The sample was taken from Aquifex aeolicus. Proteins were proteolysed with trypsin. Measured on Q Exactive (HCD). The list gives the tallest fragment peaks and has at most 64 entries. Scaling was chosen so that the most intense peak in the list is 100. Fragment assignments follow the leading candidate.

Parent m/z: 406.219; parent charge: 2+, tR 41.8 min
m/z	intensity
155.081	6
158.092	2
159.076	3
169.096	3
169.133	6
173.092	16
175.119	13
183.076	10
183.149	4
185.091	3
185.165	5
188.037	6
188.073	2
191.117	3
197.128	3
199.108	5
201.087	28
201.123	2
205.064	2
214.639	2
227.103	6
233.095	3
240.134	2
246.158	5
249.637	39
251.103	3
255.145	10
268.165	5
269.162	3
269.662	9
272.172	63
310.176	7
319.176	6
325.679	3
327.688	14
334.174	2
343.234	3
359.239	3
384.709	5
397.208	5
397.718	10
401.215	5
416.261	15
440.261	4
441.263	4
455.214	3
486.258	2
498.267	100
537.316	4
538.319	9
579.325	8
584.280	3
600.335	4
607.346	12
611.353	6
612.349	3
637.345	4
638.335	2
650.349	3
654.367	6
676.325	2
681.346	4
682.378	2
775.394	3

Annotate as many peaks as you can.
y1+ = 175.119, y2+ = 272.172, y3+ = 401.215, y4+ = 498.267, y4++ = 249.637, y5+ = 611.353, b2+ = 201.087, y1-NH3+ = 158.092, y2-NH3+ = 255.145, b2-H2O+ = 183.076, a2+ = 173.092, int. PE-CO = 199.108, int. PE = 227.103

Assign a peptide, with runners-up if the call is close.
1) EAIPEPR	0.99

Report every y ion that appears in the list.
y1, y2, y3, y4 and y5.

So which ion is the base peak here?
m/z 498.267 is y4+: the last 4 residues (PEPR), charge 1+.